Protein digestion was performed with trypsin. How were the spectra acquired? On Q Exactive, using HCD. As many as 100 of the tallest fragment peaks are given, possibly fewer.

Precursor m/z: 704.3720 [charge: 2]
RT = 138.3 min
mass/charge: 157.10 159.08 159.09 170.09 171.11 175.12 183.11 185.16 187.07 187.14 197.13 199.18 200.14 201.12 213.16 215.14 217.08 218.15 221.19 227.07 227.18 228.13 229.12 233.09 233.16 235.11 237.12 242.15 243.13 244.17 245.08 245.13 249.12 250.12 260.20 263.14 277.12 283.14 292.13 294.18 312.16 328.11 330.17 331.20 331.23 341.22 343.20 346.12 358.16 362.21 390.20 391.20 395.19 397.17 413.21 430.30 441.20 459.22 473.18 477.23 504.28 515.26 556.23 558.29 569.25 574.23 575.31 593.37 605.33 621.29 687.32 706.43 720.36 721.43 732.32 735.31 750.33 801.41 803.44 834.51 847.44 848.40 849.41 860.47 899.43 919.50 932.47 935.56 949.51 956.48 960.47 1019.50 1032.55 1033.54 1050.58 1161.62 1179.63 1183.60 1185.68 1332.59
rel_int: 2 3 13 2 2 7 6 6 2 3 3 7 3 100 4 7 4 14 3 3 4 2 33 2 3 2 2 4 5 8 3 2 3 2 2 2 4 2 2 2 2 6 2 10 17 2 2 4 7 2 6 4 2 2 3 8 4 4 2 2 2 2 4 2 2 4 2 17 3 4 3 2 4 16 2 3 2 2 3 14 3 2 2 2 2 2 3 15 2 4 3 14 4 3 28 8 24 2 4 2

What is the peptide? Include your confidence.
DLEDTLQYVLAK - very high

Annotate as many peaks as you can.
| m/z | ion |
|---|---|
| 218.15 | y2 |
| 331.23 | y3 |
| 430.30 | y4 |
| 593.37 | y5 |
| 721.43 | y6 |
| 834.51 | y7 |
| 935.56 | y8 |
| 1050.58 | y9 |
| 1179.63 | y10 |
| 229.12 | b2 |
| 358.16 | b3 |
| 473.18 | b4 |
| 574.23 | b5 |
| 687.32 | b6 |
| 200.14 | y2-H2O |
| 1161.62 | y10-H2O |
| 556.23 | b5-H2O |
| 201.12 | a2 |
| 330.17 | a3 |
| 185.16 | internal VL-CO |
| 187.14 | internal TL-CO |
| 197.13 | internal TL-H2O |
| 213.16 | internal VL |
| 215.14 | internal TL |
| 217.08 | internal DT |
| 227.07 | internal ED-H2O |
| 242.15 | internal LQ |
| 243.13 | internal LE |
| 245.08 | internal ED |
| 263.14 | internal YV |
| 292.13 | internal QY |
| 328.11 | internal EDT-H2O |
| 343.20 | internal TLQ |
| 346.12 | internal EDT |
| 391.20 | internal QYV |

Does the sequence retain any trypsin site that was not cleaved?
Missed cleavages: none.

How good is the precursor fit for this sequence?
The theoretical m/z is 704.3719, which gives an error of +0.1 ppm.